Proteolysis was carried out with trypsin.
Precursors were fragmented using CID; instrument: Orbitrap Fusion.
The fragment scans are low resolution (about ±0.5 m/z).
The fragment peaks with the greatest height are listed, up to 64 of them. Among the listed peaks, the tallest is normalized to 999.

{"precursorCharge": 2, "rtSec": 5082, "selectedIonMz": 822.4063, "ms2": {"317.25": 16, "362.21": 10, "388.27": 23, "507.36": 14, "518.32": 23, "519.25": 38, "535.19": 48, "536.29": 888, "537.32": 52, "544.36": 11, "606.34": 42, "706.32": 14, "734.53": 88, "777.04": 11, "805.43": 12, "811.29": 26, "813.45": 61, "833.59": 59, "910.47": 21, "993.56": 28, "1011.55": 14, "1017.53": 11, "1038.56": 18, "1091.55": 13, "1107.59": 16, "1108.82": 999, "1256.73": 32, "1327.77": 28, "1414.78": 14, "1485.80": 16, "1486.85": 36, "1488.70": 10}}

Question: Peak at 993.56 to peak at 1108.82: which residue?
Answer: The peaks are 115.26 apart, matching aspartate (D) with residue mass 115.03.

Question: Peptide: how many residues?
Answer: Its length is 12 residues.

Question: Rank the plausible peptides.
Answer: (tmt)-SAFAQVC(cam)DPYTR [99%]

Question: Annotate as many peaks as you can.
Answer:
- 1108.82: b8
- 536.29: y4
- 734.53: b5
- 813.45: precursor-H2O++
- 833.59: b6
- 537.32: y4 iso1
- 535.19: b3
- 606.34: b4
- 519.25: y4-NH3
- 1256.73: y10
- 993.56: b7
- 1327.77: y11
- 811.29: y6
- 388.27: b2
- 910.47: y7
- 317.25: b1
- 507.36: a3

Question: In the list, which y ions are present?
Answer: y4, y6, y7, y10 and y11.

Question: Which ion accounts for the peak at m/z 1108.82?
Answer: Identity of m/z 1108.82: b8 - the first 8 residues (SAFAQVCD), charge 1+.

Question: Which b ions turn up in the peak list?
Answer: b1, b2, b3, b4, b5, b6, b7 and b8.

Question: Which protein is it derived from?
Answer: C2 domain-containing protein (PAPYR_5047, A0ABQ8UQL4), residues 672 to 683.